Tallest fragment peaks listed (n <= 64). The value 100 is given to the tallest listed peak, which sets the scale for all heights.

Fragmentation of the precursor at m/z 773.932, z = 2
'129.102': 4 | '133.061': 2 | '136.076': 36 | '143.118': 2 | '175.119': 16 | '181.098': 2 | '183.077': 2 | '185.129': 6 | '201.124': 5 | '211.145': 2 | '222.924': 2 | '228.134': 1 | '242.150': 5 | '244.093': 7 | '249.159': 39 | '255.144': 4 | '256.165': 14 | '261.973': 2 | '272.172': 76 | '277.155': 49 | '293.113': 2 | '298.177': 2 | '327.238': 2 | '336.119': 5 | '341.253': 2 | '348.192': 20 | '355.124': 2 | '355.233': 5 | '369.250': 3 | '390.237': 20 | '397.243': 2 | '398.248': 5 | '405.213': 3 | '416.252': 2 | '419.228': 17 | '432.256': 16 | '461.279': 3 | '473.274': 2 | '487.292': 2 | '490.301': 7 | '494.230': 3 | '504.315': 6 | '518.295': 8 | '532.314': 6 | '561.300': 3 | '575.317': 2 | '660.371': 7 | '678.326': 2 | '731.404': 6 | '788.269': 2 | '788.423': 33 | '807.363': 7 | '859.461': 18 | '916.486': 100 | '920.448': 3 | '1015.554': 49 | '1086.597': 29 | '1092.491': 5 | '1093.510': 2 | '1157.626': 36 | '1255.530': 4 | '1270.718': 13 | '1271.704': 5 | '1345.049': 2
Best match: IYLAAVGAGAVEGSIR
Probability: 99%
Molecular formula: C69H115N19O21 | Share of listed intensity explained: 75% | Backbone bonds with an ion: 12 of 15 | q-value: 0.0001 | Measured neutral mass: 1545.849 Da | Order not shown by the fragments: I1-Y2, G13-I15
Identified fragments:
136.076 → Y immonium
175.119 → y1
185.129 → internal-LA
201.124 → internal-SI
228.134 → internal-AVG
242.150 → internal-AAV
249.159 → a2
256.165 → internal-LAA
277.155 → b2
348.192 → internal-YLA
355.233 → internal-LAAV
390.237 → b3
419.228 → internal-YLAA
432.256 → y4
461.279 → b4
504.315 → a5
532.314 → b5
561.300 → y5
660.371 → y6
731.404 → y7
788.423 → y8
859.461 → y9
916.486 → y10
1015.554 → y11
1086.597 → y12
1157.626 → y13
1270.718 → y14

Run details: The sample derives from Verticillium dahliae JR2. Proteins were proteolysed with trypsin. Acquisition was done on Q Exactive HF. Charge deconvolution was applied to those fragments whose charge was readable.